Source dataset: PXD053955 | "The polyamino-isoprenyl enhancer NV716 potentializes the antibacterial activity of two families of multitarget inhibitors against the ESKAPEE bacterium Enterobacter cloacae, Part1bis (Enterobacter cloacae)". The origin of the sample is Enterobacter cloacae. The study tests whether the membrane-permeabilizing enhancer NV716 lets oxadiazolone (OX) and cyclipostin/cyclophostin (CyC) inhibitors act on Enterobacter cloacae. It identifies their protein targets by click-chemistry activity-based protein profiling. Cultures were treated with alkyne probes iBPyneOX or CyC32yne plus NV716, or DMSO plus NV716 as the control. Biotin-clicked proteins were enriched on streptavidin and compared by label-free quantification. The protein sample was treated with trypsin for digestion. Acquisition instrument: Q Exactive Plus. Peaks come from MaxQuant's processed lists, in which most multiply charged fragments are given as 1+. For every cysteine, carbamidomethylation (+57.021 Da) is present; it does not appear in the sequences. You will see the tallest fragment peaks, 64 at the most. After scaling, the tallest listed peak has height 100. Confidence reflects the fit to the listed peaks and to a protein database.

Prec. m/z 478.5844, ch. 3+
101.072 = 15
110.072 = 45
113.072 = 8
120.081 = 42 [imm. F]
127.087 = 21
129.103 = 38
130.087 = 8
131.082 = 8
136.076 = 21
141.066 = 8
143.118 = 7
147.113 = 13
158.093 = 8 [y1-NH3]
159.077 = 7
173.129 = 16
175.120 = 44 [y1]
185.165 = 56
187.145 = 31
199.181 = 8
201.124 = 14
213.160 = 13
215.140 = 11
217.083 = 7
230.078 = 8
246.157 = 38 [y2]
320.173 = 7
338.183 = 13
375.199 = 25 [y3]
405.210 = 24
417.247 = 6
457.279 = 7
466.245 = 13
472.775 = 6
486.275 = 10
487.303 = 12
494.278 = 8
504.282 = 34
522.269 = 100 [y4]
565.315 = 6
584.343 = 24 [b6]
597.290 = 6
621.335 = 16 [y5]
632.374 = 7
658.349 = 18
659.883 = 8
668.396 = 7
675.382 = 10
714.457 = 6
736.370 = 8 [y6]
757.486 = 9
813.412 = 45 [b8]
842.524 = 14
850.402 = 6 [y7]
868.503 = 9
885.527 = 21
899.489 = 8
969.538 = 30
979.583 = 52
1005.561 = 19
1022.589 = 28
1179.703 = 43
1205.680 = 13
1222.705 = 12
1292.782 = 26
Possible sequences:
1) KAN(+0.98)GLVNDVFEAR 85%
PTMs: deamidation on N3; Molecular formula: C62H100N18O21; Precursor error: +0.2 ppm; Explained intensity: 29%; Cleavages seen: 7 of 12; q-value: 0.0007; Organism: Enterobacter cloacae; Observed mass: 1432.731 Da